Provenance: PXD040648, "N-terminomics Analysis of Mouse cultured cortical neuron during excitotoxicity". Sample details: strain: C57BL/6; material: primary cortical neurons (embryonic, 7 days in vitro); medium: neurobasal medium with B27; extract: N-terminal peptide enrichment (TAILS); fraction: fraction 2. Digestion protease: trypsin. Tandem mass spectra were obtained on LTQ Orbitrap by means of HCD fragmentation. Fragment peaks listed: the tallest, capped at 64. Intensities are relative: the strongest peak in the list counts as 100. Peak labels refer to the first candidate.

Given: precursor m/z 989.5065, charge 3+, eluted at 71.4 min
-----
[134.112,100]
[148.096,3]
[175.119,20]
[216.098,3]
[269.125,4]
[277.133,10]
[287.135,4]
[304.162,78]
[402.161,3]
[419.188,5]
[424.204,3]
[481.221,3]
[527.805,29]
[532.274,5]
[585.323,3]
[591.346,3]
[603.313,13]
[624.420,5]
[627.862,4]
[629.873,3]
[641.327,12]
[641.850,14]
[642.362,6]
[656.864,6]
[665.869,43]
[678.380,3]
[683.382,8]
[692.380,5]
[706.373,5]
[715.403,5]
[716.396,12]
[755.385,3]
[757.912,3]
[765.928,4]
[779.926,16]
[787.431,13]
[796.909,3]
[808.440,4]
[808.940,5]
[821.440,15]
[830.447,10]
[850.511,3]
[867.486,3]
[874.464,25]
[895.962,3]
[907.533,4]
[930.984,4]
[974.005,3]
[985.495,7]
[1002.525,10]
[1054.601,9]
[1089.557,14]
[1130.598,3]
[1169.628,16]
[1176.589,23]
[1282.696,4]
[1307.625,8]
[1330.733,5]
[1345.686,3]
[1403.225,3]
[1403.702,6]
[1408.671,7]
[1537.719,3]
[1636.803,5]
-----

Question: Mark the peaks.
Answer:
y1 +R	175.12
y2 +E	304.16
y3 +D	419.19
y4 +L	532.27
y5 +A	603.31
y6 +L	716.40
y7 +A	787.43
y8 +S	874.46
y9 +Q	1002.53
y10 +S	1089.56
y11 +S	1176.59
y12 +M	1307.63
y13 +T	1408.67
y14 +E	1537.72
y15 +V	1636.80
y20^2	1130.60
y24^2	1345.69
y25^2 +D	1403.23
b2 +[+32.0564]-ED	277.13
b3 +F	424.20
b4 +G	481.22
b11	1330.73
b11^2	665.87
b12^2 +V	715.40
b13^2 +E	779.93
b14^2 +T	830.45
b15^2 +M	895.96
y2-NH3	287.14
y3-NH3	402.16
y9-NH3	985.50
b11-H2O^2	656.86
b14-H2O^2	821.44
b17-H2O^2	974.01
a1	134.11
int(SQ)	216.10

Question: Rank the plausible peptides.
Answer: [+32.0564]-EDFGPEK[+32.0564]K[+32.0564]TSDVETMSSQSALALDER
Assignment confidence: fairly confident, 90%